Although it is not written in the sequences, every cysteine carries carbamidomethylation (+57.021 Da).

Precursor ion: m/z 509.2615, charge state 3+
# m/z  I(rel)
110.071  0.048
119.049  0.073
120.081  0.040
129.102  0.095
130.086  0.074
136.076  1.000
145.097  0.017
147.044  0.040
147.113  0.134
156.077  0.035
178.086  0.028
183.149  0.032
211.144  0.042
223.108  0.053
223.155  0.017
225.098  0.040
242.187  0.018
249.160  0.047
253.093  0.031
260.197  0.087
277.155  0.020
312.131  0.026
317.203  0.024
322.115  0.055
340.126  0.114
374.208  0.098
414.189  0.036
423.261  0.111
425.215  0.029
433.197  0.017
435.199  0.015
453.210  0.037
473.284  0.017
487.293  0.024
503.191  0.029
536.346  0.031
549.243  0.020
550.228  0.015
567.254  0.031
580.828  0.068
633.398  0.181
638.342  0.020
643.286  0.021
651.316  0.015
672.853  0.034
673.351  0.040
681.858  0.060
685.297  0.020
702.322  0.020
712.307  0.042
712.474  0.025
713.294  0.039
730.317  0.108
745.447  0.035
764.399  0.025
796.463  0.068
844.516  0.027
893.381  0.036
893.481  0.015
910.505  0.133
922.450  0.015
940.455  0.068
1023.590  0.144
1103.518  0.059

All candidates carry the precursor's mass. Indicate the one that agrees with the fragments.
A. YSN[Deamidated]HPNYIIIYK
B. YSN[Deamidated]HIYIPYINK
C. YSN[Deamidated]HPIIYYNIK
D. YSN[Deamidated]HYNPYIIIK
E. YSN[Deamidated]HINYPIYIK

The answer is E. Matched fragment ions of the b and y series: 9 for A, 7 for B, 7 for C, 7 for D and 16 for E.

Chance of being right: 99%
Labelled peaks:
mz,ion
110.071,Imm-H
129.102,y1-H2O
130.086,y1-NH3
136.076,Imm-Y
147.113,y1
183.149,int PI-CO
211.144,int PI
223.108,a2
225.098,int N[Deamidated]H-CO
242.187,y2-H2O
249.160,int IY-CO
253.093,int N[Deamidated]H
260.197,y2
277.155,int IY
317.203,y5++
322.115,int SN[Deamidated]H-H2O
340.126,int SN[Deamidated]H
374.208,int YPI
423.261,y3
453.210,int SN[Deamidated]HI
487.293,int PIYI
503.191,b4
536.346,y4
580.828,y9++
633.398,y5
638.342,y10++
672.853,y11-H2O++
673.351,y11-NH3++
681.858,y11++
702.322,a6
712.307,b6-H2O
713.294,b6-NH3
730.317,b6
796.463,y6
893.381,b7
893.481,y7-NH3
910.505,y7
1023.590,y8
1103.518,b9